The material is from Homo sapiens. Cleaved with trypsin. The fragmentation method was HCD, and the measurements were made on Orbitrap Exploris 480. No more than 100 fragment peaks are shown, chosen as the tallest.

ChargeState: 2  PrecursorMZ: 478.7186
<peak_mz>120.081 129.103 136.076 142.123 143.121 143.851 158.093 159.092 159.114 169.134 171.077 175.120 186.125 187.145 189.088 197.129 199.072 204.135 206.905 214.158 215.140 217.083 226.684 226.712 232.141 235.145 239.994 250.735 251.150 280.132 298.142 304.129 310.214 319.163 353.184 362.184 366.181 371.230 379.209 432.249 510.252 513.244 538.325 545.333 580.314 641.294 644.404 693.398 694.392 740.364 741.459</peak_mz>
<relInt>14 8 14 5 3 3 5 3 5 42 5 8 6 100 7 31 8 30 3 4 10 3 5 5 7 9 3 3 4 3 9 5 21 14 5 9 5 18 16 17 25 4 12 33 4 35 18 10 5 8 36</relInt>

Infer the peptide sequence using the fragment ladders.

The uncharged mass of the precursor at m/z 478.7186 (2+) is 955.423 Da.

With water plus a proton (19.018) as the starting point, the y ladder from the C-terminus reads:
y1 175.120: +156.102 = R
y2 232.141: +57.021 = G
y3 379.209: +147.068 = F
y4 510.252: +131.043 = M
y5 641.294: +131.042 = M
y6 740.364: +99.070 = V
Beyond the last y ion, up to the whole peptide (MH+): 216.07 = a gap (could be D + T, or E + S, in either order)

Putting the steps together: [216.07 Da]VMMFGR. This is not a full sequence.

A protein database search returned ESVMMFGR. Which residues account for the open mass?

The gap of 216.07 is ES, calculated 216.075.
Its calculated mass is 955.426 Da, and the precursor gives 955.423.

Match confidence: near certain, 99%
Explained peaks: 641.294 is y5+ | 510.252 is y4+ | 379.209 is y3+ | 120.081 is imm(F) | 362.184 is y3-NH3+ | 298.142 is b3-H2O+ | 740.364 is y6+ | 175.120 is y1+ | 199.072 is b2-H2O+ | 232.141 is y2+ | 189.088 is a2+ | 158.093 is y1-NH3+ | 217.083 is b2+
Likely interfering peptide: TIPVILDGK/2 at m/z 478.29, with 204.135 is y2+ | 215.140 is b2+ | 319.163 is y3+ | 432.249 is y4+ | 545.333 is y5+ | 644.404 is y6+ | 741.459 is y7+